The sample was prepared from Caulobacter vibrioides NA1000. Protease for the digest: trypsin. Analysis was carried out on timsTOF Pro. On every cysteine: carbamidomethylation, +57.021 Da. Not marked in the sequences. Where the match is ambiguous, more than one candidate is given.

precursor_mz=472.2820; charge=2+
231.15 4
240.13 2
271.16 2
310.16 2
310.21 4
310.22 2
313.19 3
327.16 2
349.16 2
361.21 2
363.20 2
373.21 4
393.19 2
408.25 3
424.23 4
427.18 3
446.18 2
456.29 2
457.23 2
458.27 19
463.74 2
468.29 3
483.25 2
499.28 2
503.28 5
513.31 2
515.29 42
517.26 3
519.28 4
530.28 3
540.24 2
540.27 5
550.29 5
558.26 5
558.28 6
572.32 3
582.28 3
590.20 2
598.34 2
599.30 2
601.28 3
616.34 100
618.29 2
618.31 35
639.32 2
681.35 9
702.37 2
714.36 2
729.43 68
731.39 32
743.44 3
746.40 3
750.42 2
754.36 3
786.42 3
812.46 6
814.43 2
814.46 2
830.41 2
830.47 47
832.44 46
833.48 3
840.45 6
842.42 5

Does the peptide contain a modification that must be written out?
Negative.

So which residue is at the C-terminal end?
R, that is, arginine.

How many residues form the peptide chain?
9 amino acid residues.

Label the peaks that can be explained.
y4 = 458.27 | y5 = 515.29 | y6 = 616.34 | y7 = 729.43 | y8 = 830.47 | y8-H2O = 812.46 | b5-H2O = 468.29 | internal-TITG = 373.21

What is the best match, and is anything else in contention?
1) ITITGPSVR (confidence 0.99)
Likely co-fragmented peptide: ITIDDIQK (2+, m/z 473.27): y4 = 503.28 | y5 = 618.31 | y6 = 731.39 | y7 = 832.44